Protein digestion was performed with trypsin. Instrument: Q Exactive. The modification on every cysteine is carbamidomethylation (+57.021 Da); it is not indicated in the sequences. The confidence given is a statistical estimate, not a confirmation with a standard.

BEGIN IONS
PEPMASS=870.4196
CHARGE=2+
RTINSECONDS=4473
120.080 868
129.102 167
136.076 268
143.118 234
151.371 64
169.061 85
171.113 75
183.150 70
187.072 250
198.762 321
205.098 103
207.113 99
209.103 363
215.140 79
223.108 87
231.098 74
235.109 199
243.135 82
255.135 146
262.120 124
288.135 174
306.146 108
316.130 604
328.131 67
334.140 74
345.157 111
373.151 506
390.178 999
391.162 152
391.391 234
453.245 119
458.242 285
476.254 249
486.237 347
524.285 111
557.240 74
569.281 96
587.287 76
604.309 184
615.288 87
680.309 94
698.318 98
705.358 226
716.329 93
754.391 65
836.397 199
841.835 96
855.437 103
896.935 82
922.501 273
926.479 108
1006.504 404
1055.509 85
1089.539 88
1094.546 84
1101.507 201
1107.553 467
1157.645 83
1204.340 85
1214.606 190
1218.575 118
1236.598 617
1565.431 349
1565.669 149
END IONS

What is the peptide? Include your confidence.
EGFGIETGLMTTIHAY
Posterior probability: 0.99

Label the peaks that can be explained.
390.178 y_3 | 604.309 y_5 | 705.358 y_6 | 836.397 y_7 | 1006.504 y_9 | 1107.553 y_10 | 1236.598 y_11 | 187.072 b_2 | 334.140 b_3 | 391.162 b_4 | 235.109 y_2-H2O | 1089.539 y_10-H2O | 1218.575 y_11-H2O | 169.061 b_2-H2O | 316.130 b_3-H2O | 373.151 b_4-H2O | 486.237 b_5-H2O | 716.329 b_7-H2O | 306.146 a_3 | 143.118 int. GI-CO | 171.113 int. GI | 205.098 int. GF | 209.103 int. HA | 215.140 int. TI | 231.098 int. ET | 243.135 int. IE | 262.120 int. GFG | 453.245 int. TTIH | 120.080 imm F | 136.076 imm Y

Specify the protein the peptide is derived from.
Glyceraldehyde-3-phosphate dehydrogenase (gapA, A0A0B7GZA6, Treponema phagedenis), residues 178 to 193; the same sequence is also encoded elsewhere (other genes: 1).

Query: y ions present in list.
y3, y5, y6, y7, y9, y10 and y11.